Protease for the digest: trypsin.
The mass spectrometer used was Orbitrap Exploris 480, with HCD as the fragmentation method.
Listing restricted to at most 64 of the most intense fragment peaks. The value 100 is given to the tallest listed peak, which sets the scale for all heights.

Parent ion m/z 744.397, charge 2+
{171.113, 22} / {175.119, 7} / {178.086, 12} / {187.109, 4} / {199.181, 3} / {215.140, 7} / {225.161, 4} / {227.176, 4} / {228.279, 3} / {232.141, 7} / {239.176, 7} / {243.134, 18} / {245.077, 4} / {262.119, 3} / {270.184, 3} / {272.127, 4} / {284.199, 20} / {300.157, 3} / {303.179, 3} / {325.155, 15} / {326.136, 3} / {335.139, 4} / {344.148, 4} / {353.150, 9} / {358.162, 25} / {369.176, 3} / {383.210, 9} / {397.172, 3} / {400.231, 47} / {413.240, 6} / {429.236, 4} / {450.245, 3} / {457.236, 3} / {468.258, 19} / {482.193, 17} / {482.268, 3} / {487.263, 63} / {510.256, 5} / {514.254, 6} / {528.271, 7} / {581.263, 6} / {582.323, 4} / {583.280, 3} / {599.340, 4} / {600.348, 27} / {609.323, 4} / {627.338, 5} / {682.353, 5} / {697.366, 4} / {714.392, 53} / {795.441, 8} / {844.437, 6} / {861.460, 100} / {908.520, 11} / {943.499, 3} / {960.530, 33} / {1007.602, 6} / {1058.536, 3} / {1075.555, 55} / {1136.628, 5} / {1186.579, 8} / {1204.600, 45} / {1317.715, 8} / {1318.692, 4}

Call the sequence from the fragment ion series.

The precursor ion at m/z 744.397 carries charge 2+, so its neutral mass is 1486.779 Da.

The y series is read from the C-terminus and starts from water plus a proton (19.018):
y1 175.119: +156.101 = R
y2 232.141: +57.022 = G
y3 303.179: +71.038 = A
y4 400.231: +97.052 = P
y5 487.263: +87.032 = S
y6 600.348: +113.085 = L/I
y7 714.392: +114.044 = N
y8 861.460: +147.068 = F
y9 960.530: +99.070 = V
y10 1075.555: +115.025 = D
y11 1204.600: +129.045 = E
From the last y ion to the whole peptide (MH+): 283.19 = a gap that this step does not resolve

b ladder from the N-terminus, baseline proton = 1.007:
b2 171.113: +170.106 = a gap that fits A + V, or G + L/I (order open)
b3 284.199: +113.086 = L/I
b4 413.240: +129.041 = E
b5 528.271: +115.031 = D
b6 627.338: +99.067 = V

Putting the steps together: [170.106 Da]LEDVFNLSPAGR. This is not a full sequence. Leu and Ile weigh the same, so both are written L.

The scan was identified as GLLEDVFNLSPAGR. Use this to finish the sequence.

170.106 = GL (calculated 170.106)
The peptide's calculated mass is 1486.778 Da.

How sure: very strong
Peak labels: 861.460 y8; 487.263 y5; 1075.555 y10; 714.392 y7; 400.231 y4; 1204.600 y11; 960.530 y9; 600.348 y6; 358.162 int(LED); 171.113 b2; 284.199 b3; 243.134 int(LE); 1186.579 y11-H2O; 175.119 y1; 528.271 b5; 232.141 y2; 215.140 int(LE-CO); 844.437 y8-NH3; 413.240 b4; 510.256 b5-H2O; 627.338 b6; 697.366 y7-NH3; 344.148 int(EDV); 227.176 int(LL); 245.077 int(ED); 599.340 a6; 609.323 b6-H2O; 262.119 int(FN); 326.136 int(EDV-H2O); 199.181 int(LL-CO); 303.179 y3; 943.499 y9-NH3; 1058.536 y10-NH3